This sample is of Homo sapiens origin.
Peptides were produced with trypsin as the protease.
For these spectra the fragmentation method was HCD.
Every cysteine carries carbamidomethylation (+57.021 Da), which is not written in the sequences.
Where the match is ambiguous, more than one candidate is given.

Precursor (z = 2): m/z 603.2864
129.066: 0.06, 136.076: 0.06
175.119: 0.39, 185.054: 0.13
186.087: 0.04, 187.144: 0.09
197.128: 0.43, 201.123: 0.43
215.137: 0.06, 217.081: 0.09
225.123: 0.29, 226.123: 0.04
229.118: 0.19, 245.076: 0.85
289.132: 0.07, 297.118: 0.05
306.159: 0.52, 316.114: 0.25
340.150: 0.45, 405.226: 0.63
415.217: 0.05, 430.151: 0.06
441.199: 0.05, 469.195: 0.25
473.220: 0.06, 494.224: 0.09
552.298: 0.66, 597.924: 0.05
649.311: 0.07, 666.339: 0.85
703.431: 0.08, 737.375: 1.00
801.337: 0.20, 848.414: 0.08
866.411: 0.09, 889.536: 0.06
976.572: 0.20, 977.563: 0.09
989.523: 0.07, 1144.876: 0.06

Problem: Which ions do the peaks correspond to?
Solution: {"175.119": "y1+", "306.159": "y2+", "405.226": "y3+", "552.298": "y4+", "666.339": "y5+", "737.375": "y6+", "866.411": "y7+", "225.123": "b2+", "340.150": "b3+", "469.195": "b4+", "801.337": "b7+", "289.132": "y2-NH3+", "649.311": "y5-NH3+", "848.414": "y7-H2O+", "197.128": "a2+", "441.199": "a4+", "186.087": "AN internal", "201.123": "ID-CO internal", "217.081": "DE-CO internal", "229.118": "ID internal", "245.076": "DE internal", "316.114": "DEA internal"}

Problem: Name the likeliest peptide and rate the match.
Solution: (pyro)-QIDEANFVMR (confident)

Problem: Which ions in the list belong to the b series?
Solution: b2, b3, b4 and b7.

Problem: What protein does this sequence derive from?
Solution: Alpha-N-acetylneuraminide alpha-2,8-sialyltransferase (ST8SIA1, Q92185), residues 155 to 164.

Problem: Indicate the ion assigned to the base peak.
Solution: m/z 737.375 = y6+; the last 6 residues (ANFVMR), charge 1+.